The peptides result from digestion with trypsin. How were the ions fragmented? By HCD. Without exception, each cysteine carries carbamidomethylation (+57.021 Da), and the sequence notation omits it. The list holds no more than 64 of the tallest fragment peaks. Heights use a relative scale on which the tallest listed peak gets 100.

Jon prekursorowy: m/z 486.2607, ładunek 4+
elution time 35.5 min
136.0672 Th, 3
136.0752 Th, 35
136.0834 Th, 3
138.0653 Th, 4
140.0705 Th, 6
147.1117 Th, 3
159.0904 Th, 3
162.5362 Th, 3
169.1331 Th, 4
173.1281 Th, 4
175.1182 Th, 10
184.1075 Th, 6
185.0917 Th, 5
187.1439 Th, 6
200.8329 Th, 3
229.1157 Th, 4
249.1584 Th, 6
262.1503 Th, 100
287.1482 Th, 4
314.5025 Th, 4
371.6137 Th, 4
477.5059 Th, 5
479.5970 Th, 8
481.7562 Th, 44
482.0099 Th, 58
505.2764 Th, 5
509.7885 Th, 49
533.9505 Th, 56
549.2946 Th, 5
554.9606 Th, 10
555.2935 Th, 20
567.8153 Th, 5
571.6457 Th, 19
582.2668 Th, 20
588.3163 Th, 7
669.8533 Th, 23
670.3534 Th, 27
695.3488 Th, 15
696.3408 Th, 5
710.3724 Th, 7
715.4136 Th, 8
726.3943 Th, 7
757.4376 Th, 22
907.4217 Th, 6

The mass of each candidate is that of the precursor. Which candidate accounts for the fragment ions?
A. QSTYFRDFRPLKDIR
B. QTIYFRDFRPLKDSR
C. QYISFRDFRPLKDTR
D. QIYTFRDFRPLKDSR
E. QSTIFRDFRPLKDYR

Answer: B

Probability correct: 95%
Peak labels: 136.0752 Imm-Y, 175.1182 y1, 262.1503 y2, 479.5970 y11+++, 481.7562 p-H2O++++, 482.0099 p-NH3++++, 505.2764 y4, 509.7885 y8++, 533.9505 y12+++, 571.6457 y13+++, 582.2668 int(YFRD), 710.3724 b11-H2O++, 715.4136 y6, 907.4217 b7-NH3